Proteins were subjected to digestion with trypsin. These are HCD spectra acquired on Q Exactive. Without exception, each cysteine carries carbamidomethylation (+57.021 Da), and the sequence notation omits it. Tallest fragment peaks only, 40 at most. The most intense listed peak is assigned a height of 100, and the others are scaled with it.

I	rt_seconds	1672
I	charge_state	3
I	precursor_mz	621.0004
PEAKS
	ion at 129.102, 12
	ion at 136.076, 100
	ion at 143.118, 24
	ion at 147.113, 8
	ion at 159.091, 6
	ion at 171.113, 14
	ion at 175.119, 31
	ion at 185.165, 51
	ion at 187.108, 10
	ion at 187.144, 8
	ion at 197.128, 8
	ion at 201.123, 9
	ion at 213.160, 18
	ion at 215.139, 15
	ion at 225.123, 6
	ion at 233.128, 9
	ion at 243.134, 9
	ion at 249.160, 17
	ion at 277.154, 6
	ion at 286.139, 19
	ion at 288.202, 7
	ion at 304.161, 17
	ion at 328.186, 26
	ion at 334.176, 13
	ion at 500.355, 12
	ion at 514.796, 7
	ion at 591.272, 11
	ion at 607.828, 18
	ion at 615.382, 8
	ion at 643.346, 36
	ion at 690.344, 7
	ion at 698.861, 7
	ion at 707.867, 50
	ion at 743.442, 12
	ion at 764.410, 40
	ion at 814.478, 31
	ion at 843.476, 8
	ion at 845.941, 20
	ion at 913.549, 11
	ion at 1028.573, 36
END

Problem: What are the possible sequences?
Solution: {"GLYLEAGEVVLRQEER": 0.99}

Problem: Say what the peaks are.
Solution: 136.076 (imm Y); 143.118 (a2+); 171.113 (b2+); 175.119 (y1+); 185.165 (internal VL-CO); 213.160 (internal VL); 215.139 (internal LE-CO); 225.123 (internal LE-H2O); 243.134 (internal LE); 249.160 (internal LY-CO); 277.154 (internal LY); 286.139 (internal GEV); 304.161 (y2+); 328.186 (internal EVV); 334.176 (b3+); 514.796 (y8++); 607.828 (y10++); 643.346 (y11++); 698.861 (y12-H2O++); 707.867 (y12++); 764.410 (y13++); 845.941 (y14++)

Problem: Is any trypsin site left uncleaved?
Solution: Missed cleavage count: 1; located after R12.

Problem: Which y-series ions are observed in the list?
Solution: y1, y2, y8, y10, y11, y12, y13 and y14.

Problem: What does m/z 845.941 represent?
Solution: m/z 845.941 = y14++; the last 14 residues (YLEAGEVVLRQEER), charge 2+.